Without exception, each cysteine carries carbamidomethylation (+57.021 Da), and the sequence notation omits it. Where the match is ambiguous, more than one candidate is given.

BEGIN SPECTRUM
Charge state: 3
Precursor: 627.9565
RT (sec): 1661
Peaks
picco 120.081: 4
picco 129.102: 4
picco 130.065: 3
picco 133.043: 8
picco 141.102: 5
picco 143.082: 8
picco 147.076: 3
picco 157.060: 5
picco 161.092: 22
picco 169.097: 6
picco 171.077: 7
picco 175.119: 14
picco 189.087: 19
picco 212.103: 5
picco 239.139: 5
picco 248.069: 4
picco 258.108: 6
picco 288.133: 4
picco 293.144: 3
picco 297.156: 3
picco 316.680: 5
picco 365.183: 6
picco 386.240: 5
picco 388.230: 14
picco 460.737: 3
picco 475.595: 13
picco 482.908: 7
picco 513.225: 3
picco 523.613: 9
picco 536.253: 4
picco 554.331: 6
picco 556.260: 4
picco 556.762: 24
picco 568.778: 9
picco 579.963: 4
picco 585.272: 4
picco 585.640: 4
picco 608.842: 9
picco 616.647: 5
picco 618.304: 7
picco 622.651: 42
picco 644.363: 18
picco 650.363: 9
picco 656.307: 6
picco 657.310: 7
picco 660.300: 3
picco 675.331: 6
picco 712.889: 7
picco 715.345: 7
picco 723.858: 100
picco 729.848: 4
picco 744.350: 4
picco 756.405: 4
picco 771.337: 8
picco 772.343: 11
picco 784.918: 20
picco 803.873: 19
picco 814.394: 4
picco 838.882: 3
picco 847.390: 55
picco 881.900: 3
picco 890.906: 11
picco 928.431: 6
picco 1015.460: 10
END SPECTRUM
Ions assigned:
120.081  Imm-F
133.043  Imm-C(cam)
161.092  a2+
171.077  b2-H2O+
175.119  y1+
189.087  b2+
212.103  PN internal
248.069  SC internal
258.108  b3-H2O+
388.230  y3+
460.737  y7++
536.253  y13+++
568.778  y9++
618.304  y10++
675.331  y11++
715.345  y12-NH3++
723.858  y12++
803.873  y13++
838.882  y14-NH3++
847.390  y14++
881.900  y15-H2O++
890.906  y15++
Ranking:
1. TSSCPNVSERNFDNVR 0.99
Calculated mass: 1880.8435 Da; Intensity explained: 51%; From protein: Beta-crystallin A3 (CRYBA1, P11843); Peptide ends: one end was not made by the enzyme

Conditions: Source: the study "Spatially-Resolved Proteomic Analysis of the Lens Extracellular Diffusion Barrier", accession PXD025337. The sample comes from Bos taurus. The sample: material: lens cortex (laser capture microdissected). The sample was digested using trypsin. Which instrument and fragmentation? Q Exactive Plus and HCD.